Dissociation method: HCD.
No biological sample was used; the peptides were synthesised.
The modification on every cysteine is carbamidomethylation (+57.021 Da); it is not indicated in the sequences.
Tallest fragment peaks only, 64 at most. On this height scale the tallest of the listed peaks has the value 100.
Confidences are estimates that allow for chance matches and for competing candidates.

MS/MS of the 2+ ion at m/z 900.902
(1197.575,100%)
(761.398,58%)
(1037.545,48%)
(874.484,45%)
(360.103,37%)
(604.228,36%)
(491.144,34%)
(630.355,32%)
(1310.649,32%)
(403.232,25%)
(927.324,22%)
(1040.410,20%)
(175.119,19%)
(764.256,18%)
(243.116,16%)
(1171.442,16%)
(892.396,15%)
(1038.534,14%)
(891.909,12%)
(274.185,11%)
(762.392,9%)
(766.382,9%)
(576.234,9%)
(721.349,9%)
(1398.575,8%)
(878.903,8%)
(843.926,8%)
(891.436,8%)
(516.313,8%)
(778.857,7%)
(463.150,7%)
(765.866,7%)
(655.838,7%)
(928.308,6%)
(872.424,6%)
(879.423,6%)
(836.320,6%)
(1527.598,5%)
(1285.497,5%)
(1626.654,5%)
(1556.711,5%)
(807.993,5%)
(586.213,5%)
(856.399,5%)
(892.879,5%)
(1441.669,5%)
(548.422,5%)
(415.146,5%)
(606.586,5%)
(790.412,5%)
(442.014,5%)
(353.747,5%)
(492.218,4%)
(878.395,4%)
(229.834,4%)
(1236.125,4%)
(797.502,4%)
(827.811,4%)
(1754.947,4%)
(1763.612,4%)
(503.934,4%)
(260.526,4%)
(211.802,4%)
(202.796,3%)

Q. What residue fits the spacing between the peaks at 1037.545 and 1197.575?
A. Subtraction gives 160.030, which matches the residue mass of cysteine (C) with carbamidomethylation (160.031).

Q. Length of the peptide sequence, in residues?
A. A total of 14 residues.

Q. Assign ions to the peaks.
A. 175.119 = y1, 274.185 = y2, 403.232 = y3, 516.313 = y4, 630.355 = y5, 761.398 = y6, 874.484 = y7, 1037.545 = y8, 1197.575 = y9, 1310.649 = y10, 655.838 = y10++, 721.349 = y11++, 1556.711 = y12, 778.857 = y12++, 360.103 = b3, 491.144 = b4, 604.228 = b5, 764.256 = b6, 927.324 = b7, 1040.410 = b8, 1171.442 = b9, 1285.497 = b10, 1398.575 = b11, 1527.598 = b12, 1626.654 = b13, 586.213 = b5-H2O, 463.150 = a4, 576.234 = a5, 891.909 = precursor-H2O++, 892.396 = precursor-NH3++

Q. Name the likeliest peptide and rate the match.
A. DEDMLCYLMNLEVR
Match confidence: almost certain